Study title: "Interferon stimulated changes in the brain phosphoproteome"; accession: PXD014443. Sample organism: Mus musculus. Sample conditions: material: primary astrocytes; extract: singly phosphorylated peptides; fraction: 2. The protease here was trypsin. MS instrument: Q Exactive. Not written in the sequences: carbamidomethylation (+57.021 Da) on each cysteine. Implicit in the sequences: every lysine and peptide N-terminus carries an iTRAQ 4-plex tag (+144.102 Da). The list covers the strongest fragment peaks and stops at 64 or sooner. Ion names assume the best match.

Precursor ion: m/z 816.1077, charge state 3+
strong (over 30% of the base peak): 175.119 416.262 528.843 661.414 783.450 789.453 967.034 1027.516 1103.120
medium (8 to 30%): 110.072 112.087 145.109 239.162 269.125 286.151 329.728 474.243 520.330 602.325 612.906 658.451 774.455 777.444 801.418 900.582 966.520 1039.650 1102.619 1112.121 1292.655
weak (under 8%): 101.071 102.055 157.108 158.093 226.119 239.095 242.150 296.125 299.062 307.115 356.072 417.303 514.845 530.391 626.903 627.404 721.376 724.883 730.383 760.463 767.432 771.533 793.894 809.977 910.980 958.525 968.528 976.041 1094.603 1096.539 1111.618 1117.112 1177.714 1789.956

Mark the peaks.
y(1) +R = 175.119; y(3) +LQ = 416.262; y(5) +AD = 602.325; y(6) +Q = 730.383; y(7) +A = 801.418; y(9) +PE = 1027.516; b(1) +K = 417.303; b(2) +L = 530.391; b(3) +Q = 658.451; b(3)++ = 329.728; b(4) +L = 771.533; b(5) +E = 900.582; b(6)++ +R = 528.843; b(8)++ +PV = 626.903; b(14)++ = 958.525; y(1)-H2O = 157.108; y(1)-NH3 = 158.093; y(2)-NH3 = 286.151; y(10)-H3PO4 = 1096.539; y(12)-H3PO4 = 1292.655; y(13)-H3PO4++ = 724.883; y(17)-H3PO4++ = 966.520; b(6)-NH3 = 1039.650; b(6)-NH3++ = 520.330; b(9)-H3PO4++ = 661.414; b(11)-H3PO4++ = 774.455; b(12)-H3PO4++ = 809.977; b(15)-H3PO4++ = 967.034; precursor-H3PO4+++ = 783.450; internal LQ = 242.150; immonium Q = 101.071; immonium E = 102.055; immonium R-NH3 = 112.087; whole tag = 145.109; b(8)++ iso1 = 627.404

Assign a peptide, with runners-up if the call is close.
KLQLERPVS[Phospho]PEAQADLQR
Match probability: 99%

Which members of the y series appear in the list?
y1, y3, y5, y6, y7 and y9.